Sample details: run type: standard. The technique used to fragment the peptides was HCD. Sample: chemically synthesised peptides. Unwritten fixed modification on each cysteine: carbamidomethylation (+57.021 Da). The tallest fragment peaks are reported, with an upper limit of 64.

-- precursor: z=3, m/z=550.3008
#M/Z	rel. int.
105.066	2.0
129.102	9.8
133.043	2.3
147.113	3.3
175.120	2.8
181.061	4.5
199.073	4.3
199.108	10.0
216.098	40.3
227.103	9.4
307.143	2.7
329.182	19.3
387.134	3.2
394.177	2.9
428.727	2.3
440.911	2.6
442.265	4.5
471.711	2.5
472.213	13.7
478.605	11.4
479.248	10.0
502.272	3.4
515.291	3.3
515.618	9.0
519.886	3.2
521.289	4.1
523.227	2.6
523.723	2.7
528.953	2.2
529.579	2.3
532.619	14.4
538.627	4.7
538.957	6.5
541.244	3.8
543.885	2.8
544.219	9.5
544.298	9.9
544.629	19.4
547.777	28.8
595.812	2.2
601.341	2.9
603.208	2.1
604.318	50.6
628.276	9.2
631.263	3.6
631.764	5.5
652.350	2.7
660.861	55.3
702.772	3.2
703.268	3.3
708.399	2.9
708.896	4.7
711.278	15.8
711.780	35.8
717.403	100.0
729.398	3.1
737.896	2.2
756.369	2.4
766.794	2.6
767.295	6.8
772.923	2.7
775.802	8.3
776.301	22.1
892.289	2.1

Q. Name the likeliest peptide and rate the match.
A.
1) SQLILHTRTHTGER, probability 99%

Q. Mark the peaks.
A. y12++ 717.40, y11++ 660.86, y10++ 604.32, b2 216.10, y9++ 547.78, precursor-NH3+++ 544.63, b3 329.18, y12+++ 478.61, y8++ 479.25, precursor-H2O+++ 544.30, y12-NH3++ 708.90, b4 442.27, b2-NH3 199.07, y13+++ 521.29, y12-H2O++ 708.40, y1 175.12, y13-NH3++ 772.92, y11-NH3++ 652.35, y11+++ 440.91, y7++ 428.73, y10-NH3++ 595.81, b13++ 737.90